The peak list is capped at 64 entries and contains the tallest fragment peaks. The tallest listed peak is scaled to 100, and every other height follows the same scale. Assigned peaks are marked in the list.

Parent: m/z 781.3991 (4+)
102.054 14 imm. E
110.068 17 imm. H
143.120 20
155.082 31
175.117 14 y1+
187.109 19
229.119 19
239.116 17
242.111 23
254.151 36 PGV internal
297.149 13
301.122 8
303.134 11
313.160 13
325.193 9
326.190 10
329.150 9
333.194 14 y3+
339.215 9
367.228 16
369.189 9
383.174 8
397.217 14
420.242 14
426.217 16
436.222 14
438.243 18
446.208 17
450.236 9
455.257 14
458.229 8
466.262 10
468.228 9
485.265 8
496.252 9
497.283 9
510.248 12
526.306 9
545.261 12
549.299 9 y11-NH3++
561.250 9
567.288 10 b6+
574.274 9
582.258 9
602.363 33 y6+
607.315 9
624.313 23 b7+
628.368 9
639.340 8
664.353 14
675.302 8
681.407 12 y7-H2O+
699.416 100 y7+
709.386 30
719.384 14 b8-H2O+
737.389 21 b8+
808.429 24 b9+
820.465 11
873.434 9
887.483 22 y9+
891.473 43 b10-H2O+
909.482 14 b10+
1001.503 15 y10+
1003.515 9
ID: AGVTHTGIATIADDSGIAVEELNGMPGVLSAR
Conf.: fairly confident
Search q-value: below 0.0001 | Organism: Corynebacterium glutamicum | Order not shown by the fragments: A1-T6, I11-L22, G24-M25, G27-L29, S30-A31

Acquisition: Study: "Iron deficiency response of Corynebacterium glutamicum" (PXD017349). Sample from Corynebacterium glutamicum ATCC 13032. Cells disrupted by bead beating; soluble proteins digested in solution with trypsin; ultrafiltered through a 10 kDa filter; nanoLC-MS/MS shotgun (DDA) and SWATH-MS on a TripleTOF 6600. Conditions of this sample: strain: ATCC 13032; genotype: wild type; material: cells; medium: glucose minimal medium; time: late exponential phase; treatment: regular iron; dose: 36 µM iron. Enzymatic digestion was performed using trypsin. The mass spectrometer used for acquisition was TripleTOF 6600.